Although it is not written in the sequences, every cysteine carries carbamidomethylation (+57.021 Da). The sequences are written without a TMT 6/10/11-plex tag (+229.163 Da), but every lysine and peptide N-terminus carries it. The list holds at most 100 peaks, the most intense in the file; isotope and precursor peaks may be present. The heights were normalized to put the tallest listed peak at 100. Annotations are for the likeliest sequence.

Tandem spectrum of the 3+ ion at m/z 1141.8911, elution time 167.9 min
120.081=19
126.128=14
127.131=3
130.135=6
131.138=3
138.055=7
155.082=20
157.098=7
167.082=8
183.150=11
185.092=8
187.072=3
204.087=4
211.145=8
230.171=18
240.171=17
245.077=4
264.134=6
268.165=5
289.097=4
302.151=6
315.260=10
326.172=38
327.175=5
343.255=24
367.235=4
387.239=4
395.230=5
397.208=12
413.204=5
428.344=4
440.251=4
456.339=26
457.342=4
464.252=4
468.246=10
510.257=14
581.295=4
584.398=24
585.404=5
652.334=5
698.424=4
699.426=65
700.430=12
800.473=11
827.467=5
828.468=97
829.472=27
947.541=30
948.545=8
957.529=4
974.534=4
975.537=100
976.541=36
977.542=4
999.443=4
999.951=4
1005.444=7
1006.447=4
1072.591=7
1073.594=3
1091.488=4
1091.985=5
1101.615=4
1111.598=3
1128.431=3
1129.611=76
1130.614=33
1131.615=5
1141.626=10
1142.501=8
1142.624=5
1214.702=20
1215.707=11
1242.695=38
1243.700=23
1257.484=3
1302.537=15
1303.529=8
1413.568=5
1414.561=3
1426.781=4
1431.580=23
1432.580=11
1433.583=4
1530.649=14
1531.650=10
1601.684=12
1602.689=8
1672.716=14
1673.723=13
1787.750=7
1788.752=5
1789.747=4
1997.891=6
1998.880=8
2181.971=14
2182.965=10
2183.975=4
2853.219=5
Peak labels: 1005.444 y9; 1302.537 y11 +CH; 1431.580 y12 +E; 1530.649 y13 +V; 1601.684 y14 +A; 1672.716 y15 +A; 1787.750 y16 +D; 1997.891 y18 +PL; 999.443 y18++; 2181.971 y20 +PS; 1091.488 y20++; 343.255 b1 +L; 456.339 b2 +L; 584.398 b3 +Q; 699.426 b4 +D; 828.468 b5 +E; 975.537 b6 +F; 1072.591 b7 +P; 1129.611 b8 +G; 1242.695 b9 +I; 1426.781 b11 +PS; 157.098 y2-H2O; 1413.568 y12-H2O; 957.529 b6-H2O; 1111.598 b8-H2O; 315.260 a1; 428.344 a2; 800.473 a5; 947.541 a6; 1101.615 a8; 1214.702 a9; 155.082 int. PG; 167.082 int. PS-H2O; 183.150 int. IP-CO; 185.092 int. PS; 187.072 int. DA; 211.145 int. IP; 245.077 int. DE; 268.165 int. PGI; 289.097 int. CQ; 302.151 int. FPG; 326.172 int. PLD; 395.230 int. IPSP; 397.208 int. PLDA; 413.204 int. SPLD; 468.246 int. PLDAA; 510.257 int. PSPLD; 581.295 int. PSPLDA; 120.081 F immonium; 230.171 cleaved tag; 126.128 reporter ion; 127.131 reporter ion; 130.135 reporter ion; 131.138 reporter ion; 327.175 int. PLD M+1; 457.342 b2 M+1; 585.404 b3 M+1; 700.430 b4 M+1; 829.472 b5 M+1; 948.545 a6 M+1; 976.541 b6 M+1; 977.542 b6 M+2; 999.951 y18++ M+1; 1006.447 y9 M+1; 1073.594 b7 M+1; 1091.985 y20++ M+1; 1130.614 b8 M+1; 1131.615 b8 M+2; 1215.707 a9 M+1; 1243.700 b9 M+1; 1303.529 y11 M+1; 1414.561 y12-H2O M+1; 1432.580 y12 M+1; 1433.583 y12 M+2; 1531.650 y13 M+1; 1602.689 y14 M+1; 1673.723 y15 M+1; 1788.752 y16 M+1; 1789.747 y16 M+2; 1998.880 y18 M+1; 2182.965 y20 M+1; 2183.975 y20 M+2
Proposed sequence: LLQDEFPGIPSPLDAAVECHRGECQAEGV (99%)
PTMs: only the fixed ones
Molecular formula: C144[13C]4H232N39[15N]O49S2
Source protein: Hemopexin (HPX, P02790)
Species: Homo sapiens
Termini: one end was not made by the enzyme
Residues the ladder does not order: P10-S11, P12-L13, C19-H20, R21-V29

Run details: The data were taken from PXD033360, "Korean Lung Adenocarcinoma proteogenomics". Organism: Homo sapiens. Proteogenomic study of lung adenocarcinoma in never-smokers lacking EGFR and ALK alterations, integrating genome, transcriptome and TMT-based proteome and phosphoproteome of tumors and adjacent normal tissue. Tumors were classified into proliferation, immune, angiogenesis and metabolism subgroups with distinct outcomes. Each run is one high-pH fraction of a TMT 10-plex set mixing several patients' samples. Recorded for this sample: material: lung tissue; clinical group: never-smoker lung adenocarcinoma without EGFR or ALK alteration; extract: tryptic peptides, high-pH reversed-phase fraction, global proteome; fraction: 9. Enzymatic digestion was performed using trypsin. These are HCD spectra acquired on Q Exactive.